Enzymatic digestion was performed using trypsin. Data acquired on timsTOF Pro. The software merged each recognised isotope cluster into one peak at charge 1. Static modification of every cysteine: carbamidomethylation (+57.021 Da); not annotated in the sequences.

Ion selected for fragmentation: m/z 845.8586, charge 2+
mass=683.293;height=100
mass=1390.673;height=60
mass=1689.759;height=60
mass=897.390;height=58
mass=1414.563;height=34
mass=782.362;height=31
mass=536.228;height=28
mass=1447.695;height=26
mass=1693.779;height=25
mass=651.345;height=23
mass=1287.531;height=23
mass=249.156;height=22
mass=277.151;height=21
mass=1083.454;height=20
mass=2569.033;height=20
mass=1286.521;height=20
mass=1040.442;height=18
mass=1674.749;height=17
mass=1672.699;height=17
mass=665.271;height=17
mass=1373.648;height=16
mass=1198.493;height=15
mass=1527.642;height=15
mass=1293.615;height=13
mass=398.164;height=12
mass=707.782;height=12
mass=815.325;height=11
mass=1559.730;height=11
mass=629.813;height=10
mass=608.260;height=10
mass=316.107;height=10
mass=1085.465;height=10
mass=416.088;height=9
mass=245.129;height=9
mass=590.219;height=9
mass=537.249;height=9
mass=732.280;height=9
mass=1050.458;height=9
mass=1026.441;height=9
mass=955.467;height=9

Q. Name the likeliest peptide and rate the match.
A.
1) YLESDGEDVFCNSR | 99%

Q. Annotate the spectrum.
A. 536.228 y(4); 683.293 y(5); 782.362 y(6); 897.390 y(7); 1026.441 y(8); 1083.454 y(9); 1198.493 y(10); 1414.563 y(12); 707.782 y(12)++; 1527.642 y(13); 277.151 b(2); 608.260 b(5); 665.271 b(6); 249.156 a(2)

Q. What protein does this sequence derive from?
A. Fascin-3 (Fscn3, Q9QXW4), residues 115 to 128.

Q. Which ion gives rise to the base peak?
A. Ion y(5) is the peak at m/z 683.293: the last 5 residues (FCNSR), charge 1+.

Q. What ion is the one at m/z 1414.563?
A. At m/z 1414.563: y(12), corresponding to the last 12 residues (ESDGEDVFCNSR), charge 1+.